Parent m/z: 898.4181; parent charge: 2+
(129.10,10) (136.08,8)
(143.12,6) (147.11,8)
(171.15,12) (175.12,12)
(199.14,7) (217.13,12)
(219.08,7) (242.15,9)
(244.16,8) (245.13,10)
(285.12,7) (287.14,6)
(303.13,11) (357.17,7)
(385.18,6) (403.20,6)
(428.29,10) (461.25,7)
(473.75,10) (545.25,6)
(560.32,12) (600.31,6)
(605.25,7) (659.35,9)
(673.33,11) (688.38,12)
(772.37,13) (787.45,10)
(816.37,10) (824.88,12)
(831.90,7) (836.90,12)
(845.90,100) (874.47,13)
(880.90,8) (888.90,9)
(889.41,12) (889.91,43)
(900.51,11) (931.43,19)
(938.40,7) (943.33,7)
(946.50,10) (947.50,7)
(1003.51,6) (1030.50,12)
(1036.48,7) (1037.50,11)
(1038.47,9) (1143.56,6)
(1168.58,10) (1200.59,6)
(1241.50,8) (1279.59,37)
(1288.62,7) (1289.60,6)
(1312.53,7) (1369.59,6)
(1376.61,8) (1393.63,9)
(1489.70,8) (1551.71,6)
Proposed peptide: FPSASDM(cam)ESVQGSIQR
Confidence in the match: moderate, 70%
Lower-ranked matches: FPSASD(cam)MESVQGSIQR [very low, 5%]; none of these [very low, 25%]
These differ only in where the modification sits.
Ions assigned under the best match:
* 175.12 = y1
* 560.32 = y5
* 688.38 = y6
* 787.45 = y7
* 874.47 = y8
* 1003.51 = y9
* 1393.63 = y12
* 1551.71 = y14
* 824.88 = y15^2
* 245.13 = b2
* 403.20 = b4
* 605.25 = b6
* 1376.61 = y12-NH3
* 816.37 = y15-NH3^2
* 385.18 = b4-H2O
* 217.13 = a2
* 889.41 = prec-H2O^2
* 889.91 = prec-NH3^2

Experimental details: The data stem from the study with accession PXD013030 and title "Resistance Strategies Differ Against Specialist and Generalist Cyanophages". The sample: organism: Synechococcus; treatment: cyanophage infection. Protease: trypsin. For these measurements the instrument was Q Exactive and fragmentation was done by HCD.